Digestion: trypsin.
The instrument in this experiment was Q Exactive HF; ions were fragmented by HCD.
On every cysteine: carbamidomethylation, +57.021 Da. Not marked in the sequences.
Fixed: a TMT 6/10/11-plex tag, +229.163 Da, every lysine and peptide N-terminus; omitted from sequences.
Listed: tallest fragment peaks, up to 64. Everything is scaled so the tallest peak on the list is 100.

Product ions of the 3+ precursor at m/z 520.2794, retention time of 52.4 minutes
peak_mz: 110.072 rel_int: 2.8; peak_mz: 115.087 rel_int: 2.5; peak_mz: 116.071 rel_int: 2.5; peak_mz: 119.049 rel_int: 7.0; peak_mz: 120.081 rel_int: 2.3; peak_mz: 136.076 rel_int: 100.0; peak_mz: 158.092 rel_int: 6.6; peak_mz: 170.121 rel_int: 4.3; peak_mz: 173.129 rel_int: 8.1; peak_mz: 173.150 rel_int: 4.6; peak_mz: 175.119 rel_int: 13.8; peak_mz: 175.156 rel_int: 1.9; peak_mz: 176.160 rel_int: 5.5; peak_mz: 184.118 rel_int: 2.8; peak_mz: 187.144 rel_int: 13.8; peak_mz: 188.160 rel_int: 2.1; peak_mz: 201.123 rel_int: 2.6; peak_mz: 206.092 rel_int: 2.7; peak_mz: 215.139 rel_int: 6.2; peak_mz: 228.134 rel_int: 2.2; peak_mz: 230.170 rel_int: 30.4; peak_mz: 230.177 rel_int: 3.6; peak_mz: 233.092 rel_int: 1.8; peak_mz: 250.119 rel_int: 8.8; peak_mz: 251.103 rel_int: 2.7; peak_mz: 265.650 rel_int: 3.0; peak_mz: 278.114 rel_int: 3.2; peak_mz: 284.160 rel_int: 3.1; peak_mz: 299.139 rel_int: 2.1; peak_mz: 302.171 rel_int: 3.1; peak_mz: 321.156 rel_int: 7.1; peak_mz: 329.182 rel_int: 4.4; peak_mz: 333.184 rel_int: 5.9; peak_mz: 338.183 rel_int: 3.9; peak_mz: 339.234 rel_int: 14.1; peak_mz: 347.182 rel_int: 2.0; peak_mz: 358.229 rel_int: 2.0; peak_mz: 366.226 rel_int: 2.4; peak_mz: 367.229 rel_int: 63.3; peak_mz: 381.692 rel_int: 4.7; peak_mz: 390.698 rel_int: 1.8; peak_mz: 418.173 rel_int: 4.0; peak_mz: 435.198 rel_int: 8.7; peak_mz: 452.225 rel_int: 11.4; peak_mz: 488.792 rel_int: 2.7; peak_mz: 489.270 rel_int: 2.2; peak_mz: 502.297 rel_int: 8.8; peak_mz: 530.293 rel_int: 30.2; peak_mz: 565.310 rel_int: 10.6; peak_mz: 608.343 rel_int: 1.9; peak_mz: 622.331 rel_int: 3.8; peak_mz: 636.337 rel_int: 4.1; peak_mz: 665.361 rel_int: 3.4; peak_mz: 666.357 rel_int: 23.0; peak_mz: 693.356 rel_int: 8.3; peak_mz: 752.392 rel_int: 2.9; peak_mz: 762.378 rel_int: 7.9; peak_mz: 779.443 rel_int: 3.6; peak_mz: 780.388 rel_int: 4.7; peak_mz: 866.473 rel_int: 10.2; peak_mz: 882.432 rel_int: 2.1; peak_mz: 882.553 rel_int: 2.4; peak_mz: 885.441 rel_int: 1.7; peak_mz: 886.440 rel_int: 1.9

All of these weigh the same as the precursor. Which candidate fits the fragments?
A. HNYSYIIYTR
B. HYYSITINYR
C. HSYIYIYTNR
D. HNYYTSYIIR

Final answer: B, HYYSITINYR. Matching b and y ions: 3 for A, 15 for B, 4 for C and 3 for D.

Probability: 99%
Peak assignments: {"Y immonium": 136.076, "b1": 367.229, "cleaved tag": 230.170, "b2": 530.293, "y5": 666.357, "a1": 339.234, "internal-IT-CO": 187.144, "y1": 175.119, "y3": 452.225, "y4": 565.310, "y7": 866.473, "a2": 502.297, "internal-NY-CO": 250.119, "y3-NH3": 435.198, "b3": 693.356, "internal-SI-CO": 173.129, "b4-H2O": 762.378, "y2-NH3": 321.156, "y1-NH3": 158.092, "internal-IT": 215.139, "b4": 780.388, "b4-H2O²⁺": 381.692, "internal-TIN": 329.182, "y2": 338.183, "y6": 779.443, "a3": 665.361, "internal-NY": 278.114, "internal-SIT-H2O": 284.160, "internal-SIT": 302.171, "b2²⁺": 265.650, "a4": 752.392, "b1²⁺": 184.118, "H immonium": 110.072, "internal-YS": 251.103, "internal-SI": 201.123, "internal-IN": 228.134, "b3²⁺": 347.182, "internal-YS-H2O": 233.092, "b4²⁺": 390.698}